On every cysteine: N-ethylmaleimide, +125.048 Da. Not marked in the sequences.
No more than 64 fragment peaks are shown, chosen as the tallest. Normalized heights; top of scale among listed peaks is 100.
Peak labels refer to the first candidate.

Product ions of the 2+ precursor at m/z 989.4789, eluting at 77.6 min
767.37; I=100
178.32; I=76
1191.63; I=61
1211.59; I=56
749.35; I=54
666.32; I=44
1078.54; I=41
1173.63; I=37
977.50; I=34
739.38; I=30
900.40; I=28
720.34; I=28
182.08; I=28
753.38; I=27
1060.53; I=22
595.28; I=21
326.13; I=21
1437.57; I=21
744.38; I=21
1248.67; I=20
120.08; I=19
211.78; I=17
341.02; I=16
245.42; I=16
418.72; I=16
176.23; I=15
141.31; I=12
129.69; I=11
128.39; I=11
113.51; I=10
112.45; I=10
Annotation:
- 767.37: b7
- 1191.63: b11
- 1211.59: y11
- 749.35: b7-H2O
- 666.32: b6
- 1078.54: b10
- 1173.63: b11-H2O
- 977.50: b9
- 900.40: y8
- 182.08: y1
- 753.38: b14²⁺
- 1060.53: b10-H2O
- 595.28: b5
- 326.13: y3
- 744.38: b14-H2O²⁺
- 1248.67: b12
- 120.08: F immonium
Candidate sequences: {"THLQDATPLTLGQEFSGY": "firm"}
Monoisotopic mass: 1976.9480 Da; Intensity explained: 69%; Cleavages seen: 10 of 17; Specificity: one end was not made by the enzyme

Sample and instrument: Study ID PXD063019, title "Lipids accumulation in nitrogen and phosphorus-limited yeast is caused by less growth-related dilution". Species listed for the study: Yarrowia lipolytica and Rhodotorula toruloides. Recorded for this sample: strain: IFO0880; material: cells; method: label-free data-dependent acquisition, Orbitrap Fusion Lumos. The proteins were cleaved with trypsin. The data were collected using HCD fragmentation.